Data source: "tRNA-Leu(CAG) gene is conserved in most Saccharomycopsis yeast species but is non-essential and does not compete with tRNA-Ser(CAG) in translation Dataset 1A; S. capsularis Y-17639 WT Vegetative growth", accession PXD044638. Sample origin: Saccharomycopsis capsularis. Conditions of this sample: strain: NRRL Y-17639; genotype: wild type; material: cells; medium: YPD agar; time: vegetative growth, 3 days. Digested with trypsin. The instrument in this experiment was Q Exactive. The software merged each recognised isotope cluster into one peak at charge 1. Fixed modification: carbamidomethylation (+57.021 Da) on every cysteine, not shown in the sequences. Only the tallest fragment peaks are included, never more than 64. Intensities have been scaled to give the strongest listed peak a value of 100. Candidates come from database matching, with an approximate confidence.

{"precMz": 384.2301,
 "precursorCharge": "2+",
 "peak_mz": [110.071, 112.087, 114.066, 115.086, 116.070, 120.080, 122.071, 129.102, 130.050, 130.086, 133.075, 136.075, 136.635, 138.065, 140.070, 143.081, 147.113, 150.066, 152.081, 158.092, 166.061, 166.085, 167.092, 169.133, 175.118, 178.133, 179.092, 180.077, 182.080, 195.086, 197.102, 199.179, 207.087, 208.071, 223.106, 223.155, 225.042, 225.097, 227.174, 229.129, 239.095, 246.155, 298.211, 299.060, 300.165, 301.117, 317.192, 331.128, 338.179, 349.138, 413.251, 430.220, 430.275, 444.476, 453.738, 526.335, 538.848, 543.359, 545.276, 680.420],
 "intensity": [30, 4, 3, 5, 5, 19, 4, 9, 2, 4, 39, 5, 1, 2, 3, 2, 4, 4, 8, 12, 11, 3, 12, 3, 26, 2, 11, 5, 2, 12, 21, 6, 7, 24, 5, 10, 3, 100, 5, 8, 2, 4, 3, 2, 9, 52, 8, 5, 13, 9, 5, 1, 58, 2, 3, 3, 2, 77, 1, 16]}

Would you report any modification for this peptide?
No, none.

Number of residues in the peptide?
7 residues in total.

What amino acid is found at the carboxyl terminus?
R, that is, arginine.

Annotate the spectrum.
110.07 (imm. H); 112.09 (imm. R-NH3); 115.09 (AA-CO internal); 143.08 (AA internal); 158.09 (y1-NH3); 175.12 (y1); 197.10 (a2); 199.18 (II-CO internal); 207.09 (b2-H2O); 225.10 (b2); 227.17 (II internal); 229.13 (y2-NH3); 246.16 (y2); 298.21 (IIA internal); 300.17 (y3-NH3); 317.19 (y3); 338.18 (b3); 413.25 (y4-NH3); 430.28 (y4); 526.34 (y5-NH3); 543.36 (y5); 680.42 (y6)

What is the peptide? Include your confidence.
1. SHIIAAR - 0.99

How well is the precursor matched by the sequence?
From the calculated m/z, 384.2298, an error of +0.9 ppm follows.